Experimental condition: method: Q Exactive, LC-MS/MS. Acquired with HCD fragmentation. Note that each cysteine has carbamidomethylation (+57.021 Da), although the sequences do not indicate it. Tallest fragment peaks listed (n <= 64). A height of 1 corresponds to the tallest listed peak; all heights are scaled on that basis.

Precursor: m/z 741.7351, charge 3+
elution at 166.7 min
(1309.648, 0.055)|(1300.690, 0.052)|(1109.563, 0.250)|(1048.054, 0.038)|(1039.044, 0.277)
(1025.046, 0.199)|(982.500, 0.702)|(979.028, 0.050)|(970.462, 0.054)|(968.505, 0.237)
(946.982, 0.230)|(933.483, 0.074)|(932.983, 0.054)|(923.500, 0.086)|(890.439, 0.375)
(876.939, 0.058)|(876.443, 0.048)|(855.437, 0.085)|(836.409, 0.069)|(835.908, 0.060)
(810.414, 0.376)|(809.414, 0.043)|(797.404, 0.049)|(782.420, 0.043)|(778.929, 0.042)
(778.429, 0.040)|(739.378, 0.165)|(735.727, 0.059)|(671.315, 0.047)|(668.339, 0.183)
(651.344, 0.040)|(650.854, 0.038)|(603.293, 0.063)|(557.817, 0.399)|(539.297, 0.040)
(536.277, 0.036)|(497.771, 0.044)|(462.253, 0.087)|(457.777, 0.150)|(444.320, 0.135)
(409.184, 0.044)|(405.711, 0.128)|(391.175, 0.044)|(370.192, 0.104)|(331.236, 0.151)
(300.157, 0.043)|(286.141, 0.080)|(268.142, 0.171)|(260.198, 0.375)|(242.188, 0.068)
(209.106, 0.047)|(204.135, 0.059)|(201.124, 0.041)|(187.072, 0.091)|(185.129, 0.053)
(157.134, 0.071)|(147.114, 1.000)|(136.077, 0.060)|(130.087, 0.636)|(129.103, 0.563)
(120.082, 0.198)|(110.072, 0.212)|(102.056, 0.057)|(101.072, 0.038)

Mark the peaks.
{"y1": 147.114, "y2": 260.198, "y3": 331.236, "y4": 444.320, "y8(2+)": 457.777, "y10(2+)": 557.817, "y12": 1300.690, "y12(2+)": 650.854, "y15(2+)": 778.429, "b2": 268.142, "b5": 539.297, "b6": 668.339, "b7": 739.378, "b7(2+)": 370.192, "b8": 810.414, "b8(2+)": 405.711, "b9": 923.500, "b9(2+)": 462.253, "b10(2+)": 497.771, "b11": 1109.563, "b13": 1309.648, "b15(2+)": 797.404, "b17(2+)": 890.439, "b18(2+)": 946.982, "b19(2+)": 982.500, "b20(2+)": 1039.044, "y1-H2O": 129.103, "y1-NH3": 130.087, "y2-H2O": 242.188, "b4-NH3": 409.184, "a8": 782.420, "parent-H2O(3+)": 735.727, "AI-CO internal": 157.134, "AI internal": 185.129, "AD internal": 187.072, "SL internal": 201.124, "IAD internal": 300.157, "imm. Q": 101.072, "imm. E": 102.056, "y15(2+) isotope": 778.929}

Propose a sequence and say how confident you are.
(pyro)-QRASLEAAIADAEQRGELAIK [99%]

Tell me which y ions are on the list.
y1, y2, y3, y4, y8, y10, y12 and y15.